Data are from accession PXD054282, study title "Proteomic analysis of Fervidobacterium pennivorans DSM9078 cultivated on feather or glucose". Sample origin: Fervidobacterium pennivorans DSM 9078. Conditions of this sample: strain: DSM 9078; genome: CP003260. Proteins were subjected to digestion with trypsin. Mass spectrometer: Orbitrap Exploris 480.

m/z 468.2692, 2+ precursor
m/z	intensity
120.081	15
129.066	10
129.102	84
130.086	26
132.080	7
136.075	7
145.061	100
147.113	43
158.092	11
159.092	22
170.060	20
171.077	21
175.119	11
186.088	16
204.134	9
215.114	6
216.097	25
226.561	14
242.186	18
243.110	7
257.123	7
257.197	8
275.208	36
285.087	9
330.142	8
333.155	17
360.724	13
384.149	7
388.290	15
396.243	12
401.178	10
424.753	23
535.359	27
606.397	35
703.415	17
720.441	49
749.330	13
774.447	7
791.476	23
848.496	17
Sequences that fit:
* SGANAFLKK, confident, 99%
Molecular formula: C42H70N12O12
Calculated monoisotopic mass: 934.5236 Da
Matched intensity: 83%
Bond coverage: 8 of 8
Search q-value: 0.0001
Source protein: CheY-like receiver domain-containing protein (Ferpe_1330, H9UD14)
Protein positions: 96-104
Organism: Fervidobacterium pennivorans
Order not fixed by the main ion series: none
What each peak is: 120.081 (imm F) | 129.066 (internal GA) | 129.102 (y_1-H2O) | 130.086 (y_1-NH3) | 145.061 (b_2) | 147.113 (y_1) | 158.092 (internal AN-CO) | 186.088 (internal AN) | 216.097 (b_3) | 242.186 (internal LK) | 243.110 (internal GAN) | 257.123 (internal ANA) | 257.197 (y_2-H2O) | 275.208 (y_2) | 330.142 (b_4) | 333.155 (internal NAF) | 360.724 (y_6 2+) | 384.149 (b_5-NH3) | 388.290 (y_3) | 396.243 (y_7 2+) | 401.178 (b_5) | 424.753 (y_8 2+) | 535.359 (y_4) | 606.397 (y_5) | 703.415 (y_6-NH3) | 720.441 (y_6) | 774.447 (y_7-NH3) | 791.476 (y_7) | 848.496 (y_8)